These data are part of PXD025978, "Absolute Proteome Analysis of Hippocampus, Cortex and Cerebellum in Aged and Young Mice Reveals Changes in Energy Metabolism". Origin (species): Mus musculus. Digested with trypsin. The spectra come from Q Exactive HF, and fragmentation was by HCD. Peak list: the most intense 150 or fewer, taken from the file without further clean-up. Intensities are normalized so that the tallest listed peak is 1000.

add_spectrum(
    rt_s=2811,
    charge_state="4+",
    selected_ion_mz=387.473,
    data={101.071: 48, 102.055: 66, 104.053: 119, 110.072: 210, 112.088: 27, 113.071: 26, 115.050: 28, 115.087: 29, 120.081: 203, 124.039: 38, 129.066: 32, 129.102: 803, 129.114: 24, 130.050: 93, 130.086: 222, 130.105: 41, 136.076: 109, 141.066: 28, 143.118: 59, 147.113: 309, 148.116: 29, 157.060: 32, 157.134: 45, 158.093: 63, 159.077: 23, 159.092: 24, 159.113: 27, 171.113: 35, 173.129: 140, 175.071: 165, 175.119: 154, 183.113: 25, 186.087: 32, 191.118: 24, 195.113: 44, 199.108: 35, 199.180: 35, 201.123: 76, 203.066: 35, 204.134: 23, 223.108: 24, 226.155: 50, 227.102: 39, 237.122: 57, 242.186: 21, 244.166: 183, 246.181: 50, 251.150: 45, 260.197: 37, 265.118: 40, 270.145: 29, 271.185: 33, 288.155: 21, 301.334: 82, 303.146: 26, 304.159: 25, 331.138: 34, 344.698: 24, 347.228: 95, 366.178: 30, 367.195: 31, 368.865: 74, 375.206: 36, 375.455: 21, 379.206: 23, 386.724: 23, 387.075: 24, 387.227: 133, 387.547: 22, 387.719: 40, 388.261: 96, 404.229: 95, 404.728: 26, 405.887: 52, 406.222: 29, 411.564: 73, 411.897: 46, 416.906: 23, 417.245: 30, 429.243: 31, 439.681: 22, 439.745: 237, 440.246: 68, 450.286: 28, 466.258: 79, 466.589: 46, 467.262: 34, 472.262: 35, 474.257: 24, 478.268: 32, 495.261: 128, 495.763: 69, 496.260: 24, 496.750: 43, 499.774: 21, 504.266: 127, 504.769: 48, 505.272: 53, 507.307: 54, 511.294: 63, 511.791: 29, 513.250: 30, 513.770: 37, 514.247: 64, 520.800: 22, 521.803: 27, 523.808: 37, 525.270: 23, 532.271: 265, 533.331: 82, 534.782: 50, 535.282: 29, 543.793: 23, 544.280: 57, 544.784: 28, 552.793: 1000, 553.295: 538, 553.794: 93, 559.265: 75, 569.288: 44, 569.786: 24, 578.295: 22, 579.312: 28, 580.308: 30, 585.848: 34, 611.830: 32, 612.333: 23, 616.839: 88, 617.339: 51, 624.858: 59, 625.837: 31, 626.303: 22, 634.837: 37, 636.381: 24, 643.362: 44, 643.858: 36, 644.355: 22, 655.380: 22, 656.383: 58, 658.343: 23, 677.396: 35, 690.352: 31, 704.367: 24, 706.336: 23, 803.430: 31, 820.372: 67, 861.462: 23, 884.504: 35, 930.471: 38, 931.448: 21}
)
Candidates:
- NALGAVHHTISVTVK (99%)
Mods: none; Elemental formula: C68H115N21O20; Intensity explained: 20%; Backbone bonds with an ion: 7 of 14; Protein's organism: Mus musculus; Neutral mass: 1545.863 Da; Residues whose order the peaks leave open: N1-A2, G4-V6, H7-I10, S11-V12
Interpreted peaks:
110.072  immonium H
129.102  y_1-18
130.086  y_1-17
147.113  y_1
148.116  y_1 iso1
158.093  a_2
186.087  b_2
246.181  y_2
347.228  y_3
416.906  y_12^3
511.294  y_9^2
511.791  y_9^2 iso1
533.331  y_5
624.858  y_12^2